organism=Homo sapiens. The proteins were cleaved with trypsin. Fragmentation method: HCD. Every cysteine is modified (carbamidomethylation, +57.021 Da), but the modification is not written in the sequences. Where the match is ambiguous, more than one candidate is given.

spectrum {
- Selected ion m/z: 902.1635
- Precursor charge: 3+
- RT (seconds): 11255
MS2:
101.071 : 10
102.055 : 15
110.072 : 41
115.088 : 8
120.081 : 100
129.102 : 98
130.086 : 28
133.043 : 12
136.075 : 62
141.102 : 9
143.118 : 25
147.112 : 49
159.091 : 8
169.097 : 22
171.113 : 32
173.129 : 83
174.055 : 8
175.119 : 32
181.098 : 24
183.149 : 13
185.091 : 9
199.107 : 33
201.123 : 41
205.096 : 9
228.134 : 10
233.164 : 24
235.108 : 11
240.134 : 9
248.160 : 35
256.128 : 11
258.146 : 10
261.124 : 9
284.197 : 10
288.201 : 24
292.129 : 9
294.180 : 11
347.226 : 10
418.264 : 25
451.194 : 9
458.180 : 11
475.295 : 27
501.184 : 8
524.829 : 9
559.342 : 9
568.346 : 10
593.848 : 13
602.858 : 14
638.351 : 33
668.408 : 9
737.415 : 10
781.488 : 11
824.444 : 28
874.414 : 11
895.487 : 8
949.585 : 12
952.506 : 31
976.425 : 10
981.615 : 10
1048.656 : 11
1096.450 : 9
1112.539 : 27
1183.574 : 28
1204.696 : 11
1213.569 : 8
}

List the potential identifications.
SIPTLISRLPAVSSVACGASVGYAVTK
Conf.: confident, 98%

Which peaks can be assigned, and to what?
129.102 -> y(1)-H2O; 130.086 -> y(1)-NH3; 133.043 -> imm(C(cam)); 136.075 -> imm(Y); 147.112 -> y(1); 173.129 -> a(2); 201.123 -> b(2); 240.134 -> internal AVS-H2O; 248.160 -> y(2); 258.146 -> internal AVS; 292.129 -> internal GYA; 347.226 -> y(3); 418.264 -> y(4); 638.351 -> y(6); 668.408 -> b(13)++; 737.415 -> y(7); 824.444 -> y(8); 895.487 -> y(9); 952.506 -> y(10); 981.615 -> b(9); 1112.539 -> y(11); 1183.574 -> y(12)

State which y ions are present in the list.
y1, y2, y3, y4, y6, y7, y8, y9, y10, y11 and y12.

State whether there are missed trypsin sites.
The number of missed sites is 1: after R8.

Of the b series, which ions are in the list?
b2, b9 and b13.